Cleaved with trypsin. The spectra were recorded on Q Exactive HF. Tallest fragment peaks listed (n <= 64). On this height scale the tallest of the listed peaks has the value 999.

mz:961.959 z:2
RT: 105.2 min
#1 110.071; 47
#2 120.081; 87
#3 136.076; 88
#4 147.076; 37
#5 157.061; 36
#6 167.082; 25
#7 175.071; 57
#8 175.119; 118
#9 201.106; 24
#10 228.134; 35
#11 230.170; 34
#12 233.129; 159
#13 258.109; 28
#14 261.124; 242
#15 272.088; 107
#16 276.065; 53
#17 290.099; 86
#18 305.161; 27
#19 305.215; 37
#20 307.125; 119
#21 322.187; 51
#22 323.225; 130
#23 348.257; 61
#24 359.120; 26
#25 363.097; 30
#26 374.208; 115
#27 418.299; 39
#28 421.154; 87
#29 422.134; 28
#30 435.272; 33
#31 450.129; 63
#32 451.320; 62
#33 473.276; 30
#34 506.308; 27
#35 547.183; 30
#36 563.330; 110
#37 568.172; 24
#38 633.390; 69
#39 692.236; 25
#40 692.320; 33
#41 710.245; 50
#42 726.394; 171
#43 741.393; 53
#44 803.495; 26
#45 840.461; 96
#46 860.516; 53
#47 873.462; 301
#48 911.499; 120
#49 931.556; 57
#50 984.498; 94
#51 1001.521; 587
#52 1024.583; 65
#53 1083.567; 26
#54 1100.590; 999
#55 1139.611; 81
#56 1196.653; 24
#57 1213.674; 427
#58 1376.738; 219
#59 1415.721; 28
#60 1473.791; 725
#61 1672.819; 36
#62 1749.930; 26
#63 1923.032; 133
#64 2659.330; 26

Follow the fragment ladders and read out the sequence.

Taking the precursor at m/z 961.959 with its charge of 2+, we get a neutral mass of 1921.903 Da.

With water plus a proton (19.018) as the starting point, the y ladder from the C-terminus reads:
y1 175.119: +156.101 = R
y2 322.187: +147.068 = F
y3 435.272: +113.085 = L/I
y4 506.308: +71.036 = A
y5 563.330: +57.022 = G
y6 726.394: +163.064 = Y
y7 873.462: +147.068 = F
y8 1001.521: +128.059 = Q
y9 1100.590: +99.069 = V
y10 1213.674: +113.084 = L/I
y11 1376.738: +163.064 = Y
y12 1473.791: +97.053 = P
Delta (MH+ - last y): 449.12 = a gap that this step does not resolve

From a start of one proton (1.007), the b ions read from the N-terminal end:
b2 175.071: +174.064 = a gap consistent with S + S
b3 290.099: +115.028 = D
b4 450.129: +160.030 = C(+57.02)
b5 547.183: +97.054 = P
b6 710.245: +163.062 = Y

The steps fix <174.064>DC[Carbamidomethyl]PYLVQFYGALFR, where a mass stands for residues that they leave open. L = Leu or Ile.

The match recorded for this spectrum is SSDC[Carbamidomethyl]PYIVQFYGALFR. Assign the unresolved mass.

- SS: calculated 174.064, observed 174.064
Peptide mass: 1921.903 Da (calculated).

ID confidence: 0.99
Matched peaks:
- F immonium, 120.081
- Y immonium, 136.076
- a2, 147.076
- b2-H2O, 157.061
- b2, 175.071
- y1, 175.119
- VQ internal, 228.134
- PY-CO internal, 233.129
- PY internal, 261.124
- b3-H2O, 272.088
- DC[Carbamidomethyl] internal, 276.065
- b3, 290.099
- y2-NH3, 305.161
- y2, 322.187
- SDC[Carbamidomethyl] internal, 363.097
- PYI internal, 374.208
- C[Carbamidomethyl]PY internal, 421.154
- a4, 422.134
- y3, 435.272
- b4, 450.129
- PYIV internal, 473.276
- y4, 506.308
- b5, 547.183
- y5, 563.330
- b6-H2O, 692.236
- b6, 710.245
- y6, 726.394
- y7, 873.462
- y8-NH3, 984.498
- y8, 1001.521
- y9-NH3, 1083.567
- y9, 1100.590
- y10-NH3, 1196.653
- y10, 1213.674
- y11, 1376.738
- y12, 1473.791